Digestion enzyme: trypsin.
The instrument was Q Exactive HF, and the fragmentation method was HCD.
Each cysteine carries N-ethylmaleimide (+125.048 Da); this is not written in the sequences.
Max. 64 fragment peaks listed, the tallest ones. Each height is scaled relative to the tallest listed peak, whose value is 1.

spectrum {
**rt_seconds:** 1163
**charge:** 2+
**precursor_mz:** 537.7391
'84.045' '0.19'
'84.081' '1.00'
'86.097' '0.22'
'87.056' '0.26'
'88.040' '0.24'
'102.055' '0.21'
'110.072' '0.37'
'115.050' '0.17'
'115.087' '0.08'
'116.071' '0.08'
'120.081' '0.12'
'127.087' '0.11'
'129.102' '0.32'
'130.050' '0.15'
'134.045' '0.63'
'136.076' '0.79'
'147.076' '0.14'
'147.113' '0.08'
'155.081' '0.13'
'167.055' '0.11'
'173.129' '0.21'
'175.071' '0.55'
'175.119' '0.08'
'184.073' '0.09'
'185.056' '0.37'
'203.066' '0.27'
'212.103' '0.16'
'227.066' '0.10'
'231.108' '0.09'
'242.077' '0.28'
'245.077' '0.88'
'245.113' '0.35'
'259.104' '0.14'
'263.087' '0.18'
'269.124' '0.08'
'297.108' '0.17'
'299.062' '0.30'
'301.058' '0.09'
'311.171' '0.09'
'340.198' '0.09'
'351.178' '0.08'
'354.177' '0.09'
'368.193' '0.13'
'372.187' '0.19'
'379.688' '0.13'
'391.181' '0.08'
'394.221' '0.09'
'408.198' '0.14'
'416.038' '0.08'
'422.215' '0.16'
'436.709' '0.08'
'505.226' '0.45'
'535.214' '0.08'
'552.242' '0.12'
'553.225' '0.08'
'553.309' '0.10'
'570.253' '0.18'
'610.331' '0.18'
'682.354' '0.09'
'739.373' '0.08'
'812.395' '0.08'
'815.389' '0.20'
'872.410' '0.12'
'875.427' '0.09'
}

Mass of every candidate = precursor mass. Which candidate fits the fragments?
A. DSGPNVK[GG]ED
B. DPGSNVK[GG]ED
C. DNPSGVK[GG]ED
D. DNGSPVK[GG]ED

A; DSGPNVK[GG]ED. A count of matched b and y ions gives 10 for A, 5 for B, 5 for C and 6 for D.

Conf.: 99%
Ion assignments: 84.045 -> imm. E-H2O; 87.056 -> imm. N; 88.040 -> a1; 102.055 -> imm. E; 134.045 -> y1; 175.071 -> a2; 185.056 -> b2-H2O; 203.066 -> b2; 242.077 -> b3-H2O; 245.077 -> y2-H2O; 263.087 -> y2; 269.124 -> int(GPN); 311.171 -> int(PNV); 368.193 -> int(GPNV); 408.198 -> y6++; 436.709 -> y7++; 505.226 -> y3; 552.242 -> b6-H2O; 553.225 -> b6-NH3; 553.309 -> int(PNVK[GG]); 570.253 -> b6; 682.354 -> int(PNVK[GG]E); 812.395 -> b7; 815.389 -> y6; 872.410 -> y7